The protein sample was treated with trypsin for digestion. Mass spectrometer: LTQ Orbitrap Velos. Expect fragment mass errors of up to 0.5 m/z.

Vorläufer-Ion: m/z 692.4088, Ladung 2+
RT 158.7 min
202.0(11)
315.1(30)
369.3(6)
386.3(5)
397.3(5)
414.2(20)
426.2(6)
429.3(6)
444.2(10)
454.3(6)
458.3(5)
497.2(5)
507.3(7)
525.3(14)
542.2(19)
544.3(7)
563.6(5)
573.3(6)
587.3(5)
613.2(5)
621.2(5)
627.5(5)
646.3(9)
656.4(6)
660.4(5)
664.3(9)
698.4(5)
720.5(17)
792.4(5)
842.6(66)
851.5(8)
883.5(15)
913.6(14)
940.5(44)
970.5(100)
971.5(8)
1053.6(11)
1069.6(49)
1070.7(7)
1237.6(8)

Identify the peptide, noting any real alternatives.
  SNIVGAPVAALLMK: 0.99

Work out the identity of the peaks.
y10 970.5
y8 842.6
y11 1069.6
b3 315.1
b4 414.2
b6 542.2
b8-H2O 720.5
y9 913.6
b6-NH3 525.3
b2 202.0
y6 646.3
b13 1237.6
y10 M+1 971.5
y11 M+1 1070.7
b5-NH3 454.3
b9-NH3 792.4
b7-H2O 621.2
a4 386.3

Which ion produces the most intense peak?
m/z 970.5 = y10; the last 10 residues (GAPVAALLMK), charge 1+.

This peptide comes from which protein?
C-1-tetrahydrofolate synthase, cytoplasmic, putative (DHCH1, B8Y658), residues 172 to 185.

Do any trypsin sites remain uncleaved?
Missed cleavages: none.